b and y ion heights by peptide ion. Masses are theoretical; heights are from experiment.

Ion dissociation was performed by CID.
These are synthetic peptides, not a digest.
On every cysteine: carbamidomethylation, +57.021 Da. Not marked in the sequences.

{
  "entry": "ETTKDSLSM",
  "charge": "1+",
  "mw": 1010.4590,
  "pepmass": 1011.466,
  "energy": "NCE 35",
  "data": [[332.145, 0.03, "b3"], [460.240, 0.05, "b4"], [575.267, 0.30, "b5"], [662.299, 0.27, "b6"], [680.328, 0.30, "y6"], [775.383, 1.00, "b7"], [781.376, 0.33, "y7"], [862.415, 0.77, "b8"], [882.424, 0.12, "y8"]]
}

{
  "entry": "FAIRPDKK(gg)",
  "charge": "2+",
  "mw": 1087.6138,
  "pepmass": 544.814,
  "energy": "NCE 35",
  "data": [[219.113, 0.08, "b2"], [244.653, 0.02, "b4^2"], [261.156, 0.48, "y1"], [332.197, 0.06, "b3"], [350.692, 0.01, "b6^2"], [379.219, 0.04, "y5^2"], [389.251, 0.37, "y2"], [414.740, 0.01, "b7^2"], [435.761, 0.28, "y6^2"], [471.280, 0.37, "y7^2"], [488.298, 1.00, "b4"], [504.278, 0.06, "y3"], [601.330, 0.40, "y4"], [700.378, 0.78, "b6"], [757.432, 0.21, "y5"], [828.473, 0.78, "b7"], [870.516, 0.18, "y6"], [941.553, 0.04, "y7"]]
}

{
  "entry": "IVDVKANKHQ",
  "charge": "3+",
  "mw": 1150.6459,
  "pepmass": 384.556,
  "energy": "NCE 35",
  "data": [[147.076, 0.03, "y1"], [213.160, 0.12, "b2"], [284.135, 0.03, "y2"], [299.159, 0.01, "y5^2"], [328.187, 0.02, "b3"], [363.206, 0.11, "y6^2"], [370.719, 0.03, "b7^2"], [412.741, 0.10, "y7^2"], [470.254, 1.00, "y8^2"], [503.296, 0.03, "b9^2"], [519.788, 0.24, "y9^2"]]
}